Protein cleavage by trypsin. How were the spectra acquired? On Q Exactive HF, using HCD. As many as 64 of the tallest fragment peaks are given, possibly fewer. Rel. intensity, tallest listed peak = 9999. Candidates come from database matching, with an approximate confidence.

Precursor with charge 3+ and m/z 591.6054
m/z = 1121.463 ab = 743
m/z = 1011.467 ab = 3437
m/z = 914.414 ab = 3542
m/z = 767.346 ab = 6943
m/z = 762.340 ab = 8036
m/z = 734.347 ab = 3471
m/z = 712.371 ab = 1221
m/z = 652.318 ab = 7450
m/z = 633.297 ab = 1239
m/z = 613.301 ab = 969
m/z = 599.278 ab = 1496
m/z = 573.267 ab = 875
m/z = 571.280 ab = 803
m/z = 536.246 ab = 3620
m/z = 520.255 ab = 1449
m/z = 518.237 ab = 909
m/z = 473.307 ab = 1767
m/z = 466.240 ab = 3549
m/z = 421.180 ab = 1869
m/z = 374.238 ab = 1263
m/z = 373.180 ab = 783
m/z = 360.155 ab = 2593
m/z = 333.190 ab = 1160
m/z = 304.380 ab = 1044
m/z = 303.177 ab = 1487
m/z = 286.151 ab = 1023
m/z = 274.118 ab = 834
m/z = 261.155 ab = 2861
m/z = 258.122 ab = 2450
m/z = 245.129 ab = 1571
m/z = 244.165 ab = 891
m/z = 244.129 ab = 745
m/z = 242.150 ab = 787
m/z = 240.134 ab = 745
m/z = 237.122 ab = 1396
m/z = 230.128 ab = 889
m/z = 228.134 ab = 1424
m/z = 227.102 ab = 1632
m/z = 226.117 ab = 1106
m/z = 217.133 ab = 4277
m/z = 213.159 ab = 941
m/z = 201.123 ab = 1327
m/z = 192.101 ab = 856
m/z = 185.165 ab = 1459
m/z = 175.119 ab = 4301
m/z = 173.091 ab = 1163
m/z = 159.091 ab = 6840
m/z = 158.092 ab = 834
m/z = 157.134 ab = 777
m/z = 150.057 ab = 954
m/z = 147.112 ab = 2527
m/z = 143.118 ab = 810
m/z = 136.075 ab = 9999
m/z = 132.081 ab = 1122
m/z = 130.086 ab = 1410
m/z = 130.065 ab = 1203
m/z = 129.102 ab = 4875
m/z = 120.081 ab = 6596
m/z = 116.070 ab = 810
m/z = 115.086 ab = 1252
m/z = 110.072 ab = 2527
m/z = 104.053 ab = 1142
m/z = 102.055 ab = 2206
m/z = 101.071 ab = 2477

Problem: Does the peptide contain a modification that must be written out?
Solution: The answer is no.

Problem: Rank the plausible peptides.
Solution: YTRDPEPFDWYQR (prob. 99%)

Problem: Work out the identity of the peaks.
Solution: 136.075: imm. Y; 762.340: b6; 652.318: y4; 767.346: y5; 159.091: imm. W; 120.081: imm. F; 175.119: y1; 217.133: internal-PF-CO; 536.246: b4; 466.240: y3; 914.414: y6; 734.347: a6; 1011.467: y7; 360.155: internal-PFD; 101.071: imm. Q; 102.055: imm. E; 227.102: internal-PE; 245.129: internal-PF; 303.177: y2; 237.122: a2; 633.297: b5; 286.151: y2-NH3; 518.237: b4-H2O; 158.092: y1-NH3; 373.180: internal-TRD

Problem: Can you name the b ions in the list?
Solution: b4, b5 and b6.

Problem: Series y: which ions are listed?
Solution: y1, y2, y3, y4, y5, y6 and y7.